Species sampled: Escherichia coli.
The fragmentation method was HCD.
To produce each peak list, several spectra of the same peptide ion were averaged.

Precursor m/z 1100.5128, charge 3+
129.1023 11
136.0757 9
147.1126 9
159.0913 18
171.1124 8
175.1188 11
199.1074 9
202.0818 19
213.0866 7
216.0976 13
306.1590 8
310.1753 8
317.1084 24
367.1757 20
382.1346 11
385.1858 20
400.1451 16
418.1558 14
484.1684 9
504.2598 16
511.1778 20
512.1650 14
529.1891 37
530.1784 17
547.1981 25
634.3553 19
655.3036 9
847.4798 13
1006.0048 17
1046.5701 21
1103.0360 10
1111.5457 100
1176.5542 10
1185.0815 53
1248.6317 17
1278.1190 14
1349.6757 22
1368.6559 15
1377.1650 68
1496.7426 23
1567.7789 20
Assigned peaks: 147.1126 [y1]; 310.1753 [y2]; 634.3553 [y5]; 847.4798 [y7]; 1046.5701 [y9]; 1248.6317 [y11]; 1349.6757 [y12]; 1496.7426 [y13]; 1567.7789 [y14]; 1111.5457 [y20++]; 1185.0815 [y21++]; 1278.1190 [y22++]; 1377.1650 [y24++]; 202.0818 [b2]; 317.1084 [b3]; 418.1558 [b4]; 547.1981 [b5]; 129.1023 [y1-H2O]; 1103.0360 [y20-NH3++]; 1176.5542 [y21-NH3++]; 1368.6559 [y24-NH3++]; 400.1451 [b4-H2O]; 529.1891 [b5-H2O]; 171.1124 [int. PT-CO]; 199.1074 [int. PT]; 213.0866 [int. PD]; 216.0976 [int. SQ]; 367.1757 [int. PTW-H2O]; 385.1858 [int. PTW]; 655.3036 [int. PDSQNL]; 136.0757 [imm Y]; 159.0913 [imm W]
Sequence: SNN(deam)TEPTWFPDSQNLAFTSDQAGRPQVYK
Est. probability: 90%
Lower-ranked matches: SN(deam)NTEPTWFPDSQNLAFTSDQAGRPQVYK, probability 10%
The doubt is over which residue is modified.
PTMs: deamidation on N3; Elemental formula: C145H211N39O50; Explained intensity: 85%; Backbone bonds with an ion: 16 of 28; Protein match: Tol-Pal system protein TolB (tolB, P0A855); Location: 288-316; Order not fixed by the main ion series: S1-N2, P6-T7, P10-L15, S19-D20, Q21-A22, G23-R24, P25-V27